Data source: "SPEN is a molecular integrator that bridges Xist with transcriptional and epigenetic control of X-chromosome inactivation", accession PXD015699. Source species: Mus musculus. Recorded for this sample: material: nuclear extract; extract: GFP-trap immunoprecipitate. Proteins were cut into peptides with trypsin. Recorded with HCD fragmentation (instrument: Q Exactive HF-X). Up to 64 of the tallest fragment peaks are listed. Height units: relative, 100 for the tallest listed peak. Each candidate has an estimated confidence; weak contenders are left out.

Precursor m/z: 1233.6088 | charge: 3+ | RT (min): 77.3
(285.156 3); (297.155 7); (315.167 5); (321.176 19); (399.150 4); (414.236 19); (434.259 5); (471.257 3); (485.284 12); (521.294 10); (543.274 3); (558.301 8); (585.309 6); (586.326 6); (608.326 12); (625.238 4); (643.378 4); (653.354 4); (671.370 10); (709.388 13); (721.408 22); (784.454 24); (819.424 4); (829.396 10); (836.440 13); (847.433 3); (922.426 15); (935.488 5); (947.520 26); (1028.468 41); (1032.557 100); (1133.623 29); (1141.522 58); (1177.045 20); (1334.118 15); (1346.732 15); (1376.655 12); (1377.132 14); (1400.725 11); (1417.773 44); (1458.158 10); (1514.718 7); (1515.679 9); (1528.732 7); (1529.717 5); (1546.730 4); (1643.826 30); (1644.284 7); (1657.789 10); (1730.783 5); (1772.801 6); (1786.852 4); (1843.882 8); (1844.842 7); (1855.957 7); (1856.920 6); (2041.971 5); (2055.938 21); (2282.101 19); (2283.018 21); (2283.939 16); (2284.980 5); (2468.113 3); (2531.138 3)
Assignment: KLGDGSLLYSVVNAPEPDADEEETHPVDLSSLSSK
Confidence: probable
Other possibilities: none found
Modifications: none
Formula: C159H252N40O61
Mass error: +5.4 ppm
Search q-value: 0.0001
Measured neutral mass: 3697.805 Da
What each peak is: int. VNA = 285.16 | y3 = 321.18 | int. PDAD = 399.15 | b4 = 414.24 | y4 = 434.26 | b5 = 471.26 | y5 = 521.29 | b11-18^2+ = 558.30 | y11^2+ = 585.31 | y6 = 608.33 | a7 = 643.38 | b7-18 = 653.35 | b7 = 671.37 | b14^2+ = 709.39 | y7 = 721.41 | b8 = 784.45 | y8-17 = 819.42 | y15^2+ = 829.40 | y8 = 836.44 | y17^2+ = 922.43 | y9 = 935.49 | b9 = 947.52 | y19^2+ = 1028.47 | y10 = 1032.56 | b11 = 1133.62 | y21^2+ = 1141.52 | y22^2+ = 1177.05 | b25^2+ = 1334.12 | b13 = 1346.73 | y26^2+ = 1376.66 | b14-17 = 1400.73 | b14 = 1417.77 | y27^2+ = 1458.16 | y28^2+ = 1514.72 | y14 = 1528.73 | y15 = 1657.79 | y16 = 1772.80 | y17 = 1843.88 | b18 = 1855.96 | b20 = 2041.97 | y19 = 2055.94 | b22-18 = 2282.10